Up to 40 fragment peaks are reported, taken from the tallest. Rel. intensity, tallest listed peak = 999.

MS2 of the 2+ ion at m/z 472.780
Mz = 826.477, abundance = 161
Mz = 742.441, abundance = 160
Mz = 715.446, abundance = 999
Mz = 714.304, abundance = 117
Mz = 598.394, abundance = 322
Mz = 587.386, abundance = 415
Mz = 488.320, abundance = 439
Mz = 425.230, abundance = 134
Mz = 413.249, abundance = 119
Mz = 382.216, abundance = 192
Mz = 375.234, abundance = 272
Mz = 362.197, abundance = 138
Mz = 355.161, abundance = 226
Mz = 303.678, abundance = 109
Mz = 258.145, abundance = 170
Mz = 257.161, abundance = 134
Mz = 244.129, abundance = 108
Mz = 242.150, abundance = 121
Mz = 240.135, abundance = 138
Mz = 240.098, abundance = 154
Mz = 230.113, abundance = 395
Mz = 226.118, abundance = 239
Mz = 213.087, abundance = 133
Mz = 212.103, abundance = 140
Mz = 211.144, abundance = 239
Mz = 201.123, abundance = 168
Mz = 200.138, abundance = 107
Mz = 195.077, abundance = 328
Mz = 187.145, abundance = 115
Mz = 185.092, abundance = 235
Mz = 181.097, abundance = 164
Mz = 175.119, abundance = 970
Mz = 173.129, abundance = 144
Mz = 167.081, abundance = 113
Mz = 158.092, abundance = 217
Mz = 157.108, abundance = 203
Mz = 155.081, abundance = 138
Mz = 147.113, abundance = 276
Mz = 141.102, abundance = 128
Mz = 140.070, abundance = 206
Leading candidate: TQQVITVR 0.99
Mods: none | Formula: C40H73N13O13 | Monoisotopic mass: 943.5451 Da | Intensity explained: 53% | Backbone bonds with an ion: 5 of 7 | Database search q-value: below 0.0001 | Measured neutral mass: 943.545 Da | Residues the ladder does not order: T1-Q2, T6-V7
Ions assigned: 157.108 -> y1-H2O, 158.092 -> y1-NH3, 173.129 -> internal TV-CO, 175.119 -> y1, 201.123 -> internal TV, 212.103 -> b2-H2O, 213.087 -> b2-NH3, 230.113 -> b2, 257.161 -> y2-NH3, 375.234 -> y3, 413.249 -> y7-H2O²⁺, 488.320 -> y4, 587.386 -> y5, 715.446 -> y6, 826.477 -> y7-NH3

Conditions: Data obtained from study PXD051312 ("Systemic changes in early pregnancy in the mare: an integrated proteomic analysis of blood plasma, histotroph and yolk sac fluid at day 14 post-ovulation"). The sample analysed here came from Equus caballus. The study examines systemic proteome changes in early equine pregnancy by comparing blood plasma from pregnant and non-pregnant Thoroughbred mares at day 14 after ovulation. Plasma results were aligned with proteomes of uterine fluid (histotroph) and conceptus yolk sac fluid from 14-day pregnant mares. Plasma lysed in Na2CO3 with inhibitors, sonicated, urea/thiourea denatured, reduced (DTT), alkylated (iodoacetamide), Lys-C/trypsin digested, lipids precipitated with formic acid, desalted; processed in batches of 12; LC-MS/MS on Orbitrap (Exactive Plus / Exploris 480). Proteolysis was carried out with trypsin. MS/MS fragmentation: HCD.